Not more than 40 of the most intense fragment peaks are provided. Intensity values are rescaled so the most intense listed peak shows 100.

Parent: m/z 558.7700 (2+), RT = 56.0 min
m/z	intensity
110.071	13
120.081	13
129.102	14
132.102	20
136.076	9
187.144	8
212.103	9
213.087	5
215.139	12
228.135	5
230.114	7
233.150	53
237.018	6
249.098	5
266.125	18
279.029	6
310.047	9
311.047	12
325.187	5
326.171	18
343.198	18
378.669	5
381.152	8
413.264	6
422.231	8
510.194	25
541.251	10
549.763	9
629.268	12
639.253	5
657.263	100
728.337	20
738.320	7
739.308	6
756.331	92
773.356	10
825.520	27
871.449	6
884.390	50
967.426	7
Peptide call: HQDEFVQTL (99%)
Formula: C49H73N13O17 | Explained intensity: 77% | Bond coverage: 7 of 8 | From protein: Beta-Ala-His dipeptidase (CNDP1, Q96KN2) | Position in protein: 45-53 | Neutral mass: 1115.525 Da
Ion assignments:
m/z 110.07: immonium H
m/z 120.08: immonium F
m/z 132.10: y1
m/z 212.10: int. QT-H2O
m/z 215.14: y2-H2O
m/z 228.14: int. VQ
m/z 230.11: int. QT
m/z 233.15: y2
m/z 249.10: b2-NH3
m/z 266.13: b2
m/z 343.20: y3-H2O
m/z 378.67: b6++
m/z 381.15: b3
m/z 510.19: b4
m/z 549.76: p-H2O++
m/z 629.27: a5
m/z 639.25: b5-H2O
m/z 657.26: b5
m/z 728.34: a6
m/z 738.32: b6-H2O
m/z 739.31: b6-NH3
m/z 756.33: b6
m/z 884.39: b7
m/z 967.43: b8-H2O

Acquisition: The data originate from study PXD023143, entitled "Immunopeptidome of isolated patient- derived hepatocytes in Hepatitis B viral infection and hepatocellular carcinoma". The biological material was derived from Homo sapiens. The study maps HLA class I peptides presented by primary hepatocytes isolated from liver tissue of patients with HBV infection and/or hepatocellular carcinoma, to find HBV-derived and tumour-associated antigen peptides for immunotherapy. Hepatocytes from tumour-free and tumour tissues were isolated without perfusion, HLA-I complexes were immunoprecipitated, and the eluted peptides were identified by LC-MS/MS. Conditions of this sample: extract: HLA-I bound peptides (immunoprecipitation). No protease was used to prepare these peptides. Acquisition details: instrument Orbitrap Fusion Lumos, fragmentation HCD.